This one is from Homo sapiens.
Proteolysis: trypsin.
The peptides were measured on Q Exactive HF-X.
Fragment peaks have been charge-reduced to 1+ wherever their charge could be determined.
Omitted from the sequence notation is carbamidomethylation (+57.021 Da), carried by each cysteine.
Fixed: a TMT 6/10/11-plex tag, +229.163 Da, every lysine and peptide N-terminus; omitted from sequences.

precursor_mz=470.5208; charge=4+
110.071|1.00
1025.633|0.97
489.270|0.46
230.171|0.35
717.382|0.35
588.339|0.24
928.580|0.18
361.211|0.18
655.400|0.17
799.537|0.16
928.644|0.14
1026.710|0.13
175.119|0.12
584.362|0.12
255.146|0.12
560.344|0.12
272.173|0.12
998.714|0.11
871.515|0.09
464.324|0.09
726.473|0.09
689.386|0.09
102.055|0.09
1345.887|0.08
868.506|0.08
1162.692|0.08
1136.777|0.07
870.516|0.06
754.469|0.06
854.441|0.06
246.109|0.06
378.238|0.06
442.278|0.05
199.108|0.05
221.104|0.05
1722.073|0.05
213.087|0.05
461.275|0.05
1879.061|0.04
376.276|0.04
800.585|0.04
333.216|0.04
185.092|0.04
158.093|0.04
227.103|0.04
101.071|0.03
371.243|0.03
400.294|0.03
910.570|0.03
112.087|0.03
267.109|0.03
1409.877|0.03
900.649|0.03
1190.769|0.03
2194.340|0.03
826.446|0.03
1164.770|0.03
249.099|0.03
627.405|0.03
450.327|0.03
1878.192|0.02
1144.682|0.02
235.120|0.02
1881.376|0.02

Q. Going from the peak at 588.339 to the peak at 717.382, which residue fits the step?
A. Taking the difference yields 129.043, in agreement with glutamate (E), residue mass 129.043.

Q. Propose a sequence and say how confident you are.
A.
* MQVEHPEKAVPR - 99%

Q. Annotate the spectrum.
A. 101.07 [Q immonium]; 102.06 [E immonium]; 110.07 [H immonium]; 112.09 [R-NH3 immonium]; 158.09 [y1-NH3]; 175.12 [y1]; 199.11 [internal PE-CO]; 227.10 [internal PE]; 230.17 [whole tag]; 235.12 [internal HP]; 249.10 [internal EH-H2O]; 255.15 [y2-NH3]; 267.11 [internal EH]; 272.17 [y2]; 333.22 [a1]; 361.21 [b1]; 371.24 [y3]; 442.28 [y4]; 461.28 [a2]; 489.27 [b2]; 560.34 [a3]; 584.36 [internal PEK]; 588.34 [b3]; 655.40 [internal PEKA]; 689.39 [a4]; 717.38 [b4]; 754.47 [internal PEKAV]; 799.54 [y5]; 826.45 [a5]; 854.44 [b5]; 910.57 [y6-H2O]; 928.58 [y6]; 1025.63 [y7]; 1144.68 [y8-H2O]; 1162.69 [y8]; 1879.06 [parent]

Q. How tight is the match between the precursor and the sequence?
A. Theoretical m/z = 470.5211, thus error = -0.6 ppm.

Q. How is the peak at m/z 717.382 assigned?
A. The signal at m/z 717.382 corresponds to b4, namely the first 4 residues (MQVE), charge 1+.